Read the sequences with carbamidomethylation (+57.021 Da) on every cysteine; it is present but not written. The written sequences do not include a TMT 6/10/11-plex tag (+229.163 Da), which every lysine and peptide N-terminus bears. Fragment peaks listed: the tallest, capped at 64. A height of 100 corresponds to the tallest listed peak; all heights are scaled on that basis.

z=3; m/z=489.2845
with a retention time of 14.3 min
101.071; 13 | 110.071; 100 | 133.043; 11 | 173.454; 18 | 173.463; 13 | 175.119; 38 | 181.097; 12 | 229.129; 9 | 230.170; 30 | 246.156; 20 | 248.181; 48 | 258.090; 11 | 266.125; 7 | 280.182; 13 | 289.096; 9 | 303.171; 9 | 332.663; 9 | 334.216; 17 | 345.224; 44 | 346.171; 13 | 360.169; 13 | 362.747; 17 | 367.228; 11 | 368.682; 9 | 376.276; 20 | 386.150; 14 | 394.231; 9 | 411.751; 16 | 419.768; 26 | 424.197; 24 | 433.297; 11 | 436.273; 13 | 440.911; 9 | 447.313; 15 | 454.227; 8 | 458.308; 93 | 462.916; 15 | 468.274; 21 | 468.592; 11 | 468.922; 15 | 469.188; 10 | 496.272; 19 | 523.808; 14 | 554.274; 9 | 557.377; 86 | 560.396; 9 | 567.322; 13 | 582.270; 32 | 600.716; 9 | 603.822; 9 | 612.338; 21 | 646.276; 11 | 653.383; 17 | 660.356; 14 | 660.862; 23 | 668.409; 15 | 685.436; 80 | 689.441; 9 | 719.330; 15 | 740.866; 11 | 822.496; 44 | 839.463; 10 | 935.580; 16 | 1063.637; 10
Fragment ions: 376.276: y1 | 447.313: y2 | 560.396: y3 | 689.441: y4 | 345.224: y4²⁺ | 367.228: b1 | 332.663: b3²⁺ | 110.071: H immonium | 133.043: C(cam) immonium | 230.170: whole tag
Peptide: HHCLELAK
Assignment confidence: 0.99
Modified residues: only the fixed ones | Monoisotopic mass: 1464.8277 Da | Precursor error: +2.7 ppm | Share of listed intensity explained: 20% | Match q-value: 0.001 | Protein: Nuclear pore complex protein Nup107 (NUP107, P57740) | Residues: 619-626 | Organism: Homo sapiens | Residues the ladder does not order: H2-C3

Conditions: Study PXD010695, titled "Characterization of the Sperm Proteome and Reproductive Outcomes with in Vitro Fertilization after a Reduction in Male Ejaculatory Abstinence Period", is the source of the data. Sample origin: Homo sapiens. Sample conditions: material: sperm from semen; clinical group: normal. Protein digestion was performed with trypsin. The peptide ions were fragmented by HCD; the mass spectrometer was Orbitrap Fusion.